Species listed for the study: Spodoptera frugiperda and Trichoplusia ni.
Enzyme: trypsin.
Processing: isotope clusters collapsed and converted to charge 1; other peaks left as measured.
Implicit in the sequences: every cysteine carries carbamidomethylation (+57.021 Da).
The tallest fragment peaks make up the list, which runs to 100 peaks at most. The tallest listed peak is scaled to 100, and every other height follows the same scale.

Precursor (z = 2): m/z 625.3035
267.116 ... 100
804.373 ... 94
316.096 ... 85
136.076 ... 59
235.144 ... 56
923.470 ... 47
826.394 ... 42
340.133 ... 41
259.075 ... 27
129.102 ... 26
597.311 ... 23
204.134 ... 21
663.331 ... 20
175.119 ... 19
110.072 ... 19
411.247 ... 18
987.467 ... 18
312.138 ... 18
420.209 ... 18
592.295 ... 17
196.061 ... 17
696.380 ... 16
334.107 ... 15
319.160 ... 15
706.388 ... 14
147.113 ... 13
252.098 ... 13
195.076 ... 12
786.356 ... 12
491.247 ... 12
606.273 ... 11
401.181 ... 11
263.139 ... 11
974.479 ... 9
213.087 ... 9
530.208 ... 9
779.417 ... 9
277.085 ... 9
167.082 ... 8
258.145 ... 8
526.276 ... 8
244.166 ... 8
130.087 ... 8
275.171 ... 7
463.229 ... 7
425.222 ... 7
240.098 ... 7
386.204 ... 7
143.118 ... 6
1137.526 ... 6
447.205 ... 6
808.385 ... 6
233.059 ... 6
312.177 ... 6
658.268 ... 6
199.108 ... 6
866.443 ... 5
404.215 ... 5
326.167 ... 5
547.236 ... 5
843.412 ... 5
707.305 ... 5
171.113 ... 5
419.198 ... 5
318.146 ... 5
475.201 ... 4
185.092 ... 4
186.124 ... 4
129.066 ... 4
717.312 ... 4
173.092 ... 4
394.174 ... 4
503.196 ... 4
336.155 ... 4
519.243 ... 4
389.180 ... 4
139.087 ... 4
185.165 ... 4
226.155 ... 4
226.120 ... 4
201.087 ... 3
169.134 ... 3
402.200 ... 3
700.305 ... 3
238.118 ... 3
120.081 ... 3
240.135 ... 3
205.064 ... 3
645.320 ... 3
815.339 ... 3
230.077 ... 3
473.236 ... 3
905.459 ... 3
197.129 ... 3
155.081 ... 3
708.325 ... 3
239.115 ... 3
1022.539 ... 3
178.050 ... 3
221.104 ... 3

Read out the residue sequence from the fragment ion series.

A neutral mass of 1248.592 Da follows from the precursor at m/z 625.3035 with charge 2+.

y series | from C-terminus | start H2O + H+ (19.018):
y1 175.119: +156.101 = R
y2 312.177: +137.058 = H
y3 411.247: +99.070 = V
y4 526.276: +115.029 = D
y5 597.311: +71.035 = A
y6 696.380: +99.069 = V
y7 843.412: +147.032 = M(+15.99)
y9 987.467: +144.055 = possibly G + S
Final y -> MH+: 262.13 = possibly V + Y

That gives <gap 262.13><gap 144.055>M(ox)VADVHR; these steps do not settle the rest.

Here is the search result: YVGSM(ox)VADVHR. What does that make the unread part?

YV weighs 262.132, for the gap of 262.13.
GS weighs 144.053, for the gap of 144.055.
Calculated mass 1248.592 Da; observed 1248.592 Da.

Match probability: 99%
Identified fragments: 110.072 is immonium H | 136.076 is immonium Y | 175.119 is y1 | 235.144 is a2 | 263.139 is b2 | 312.177 is y2 | 318.146 is int. M(ox)VA | 389.180 is b4-H2O | 411.247 is y3 | 526.276 is y4 | 597.311 is y5 | 696.380 is y6 | 779.417 is y7-CH4SO | 826.394 is y7-NH3 | 843.412 is y7 | 866.443 is y8-CH4SO | 923.470 is y9-CH4SO | 987.467 is y9 | 1022.539 is y10-CH4SO